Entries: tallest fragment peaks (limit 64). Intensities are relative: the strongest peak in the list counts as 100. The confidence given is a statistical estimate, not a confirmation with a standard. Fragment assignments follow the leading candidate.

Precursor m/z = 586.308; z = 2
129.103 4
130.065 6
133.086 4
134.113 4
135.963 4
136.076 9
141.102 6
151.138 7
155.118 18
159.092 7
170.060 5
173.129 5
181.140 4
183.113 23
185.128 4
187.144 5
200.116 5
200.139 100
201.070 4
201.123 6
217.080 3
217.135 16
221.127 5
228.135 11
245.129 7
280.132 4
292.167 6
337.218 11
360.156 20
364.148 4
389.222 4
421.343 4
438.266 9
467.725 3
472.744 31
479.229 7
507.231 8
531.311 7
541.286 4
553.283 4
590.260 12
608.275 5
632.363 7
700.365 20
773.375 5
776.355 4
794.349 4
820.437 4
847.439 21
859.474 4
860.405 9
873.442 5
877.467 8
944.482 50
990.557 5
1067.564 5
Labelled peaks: y_1 at 151.14, y_2 at 337.22, y_3 at 438.27, y_5 at 700.37, y_6 at 847.44, y_7 at 944.48, y_7²⁺ at 472.74, b_2 at 228.14, y_1-NH3 at 134.11, a_2 at 200.14, int(PF-CO) at 217.14, int(PF) at 245.13, int(PFD) at 360.16, int(DFT) at 364.15, int(PFDFT) at 608.28, int(PFDFTW) at 794.35, Imm-W at 159.09
Suggested sequence: NLPFDFTWK(+4) (0.99)
PTMs: a SILAC label on K9
Chemical formula: C58H74[2H]4N12O14
Bond coverage: 6 of 8
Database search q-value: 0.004
Residues whose order the peaks leave open: N1-L2, D5-F6

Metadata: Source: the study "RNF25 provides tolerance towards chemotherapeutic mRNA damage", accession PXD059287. The analysed material came from Homo sapiens. Sample conditions: strain: HAP1; material: cells; dose: 5 µM; time: 4 hours; extract: diGly (ubiquitin remnant) peptide enrichment. Cleavage enzyme: trypsin. Instrument and fragmentation method: Q Exactive Plus, HCD.